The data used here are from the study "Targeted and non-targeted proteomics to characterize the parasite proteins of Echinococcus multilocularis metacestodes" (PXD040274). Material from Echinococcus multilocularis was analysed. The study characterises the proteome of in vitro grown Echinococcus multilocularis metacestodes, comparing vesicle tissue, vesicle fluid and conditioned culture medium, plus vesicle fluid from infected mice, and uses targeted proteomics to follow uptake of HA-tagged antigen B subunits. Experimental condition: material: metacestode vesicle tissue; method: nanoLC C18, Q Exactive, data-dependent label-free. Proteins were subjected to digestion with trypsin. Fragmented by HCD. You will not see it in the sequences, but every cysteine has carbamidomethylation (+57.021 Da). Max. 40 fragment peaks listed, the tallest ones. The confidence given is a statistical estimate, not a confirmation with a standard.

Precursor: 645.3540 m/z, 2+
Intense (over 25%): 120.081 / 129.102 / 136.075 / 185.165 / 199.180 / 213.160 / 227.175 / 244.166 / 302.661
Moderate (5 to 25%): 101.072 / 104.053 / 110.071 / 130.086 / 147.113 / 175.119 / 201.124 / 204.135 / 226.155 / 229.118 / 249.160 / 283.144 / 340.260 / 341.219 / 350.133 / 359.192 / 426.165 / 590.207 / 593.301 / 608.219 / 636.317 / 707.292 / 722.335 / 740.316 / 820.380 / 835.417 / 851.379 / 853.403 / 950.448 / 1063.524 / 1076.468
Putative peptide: LLLVEESFDPK
Est. probability: 0.99
Other candidates: none close
PTMs: none
Formula: C60H96N12O19
Monoisotopic mass: 1288.6915 Da
Bond coverage: 7 of 10
From protein: Cat eye syndrome critical region protein 5 (EmuJ_000771600, A0A068YD55)
Organism: Echinococcus multilocularis
Residues the ladder does not order: E6-F8
Fragment assignments: y2 (244.166); a2 (199.180); b2 (227.175); internal LV-CO (185.165); y1-H2O (129.102); imm(F) (120.081); internal LV (213.160); y7 (851.379); y1 (147.113); y8 (950.448); y2-H2O (226.155); y9 (1063.524); b3 (340.260); internal VE (229.118); y6 (722.335); y1-NH3 (130.086); internal VE-CO (201.124); y3 (359.192); internal SFD (350.133)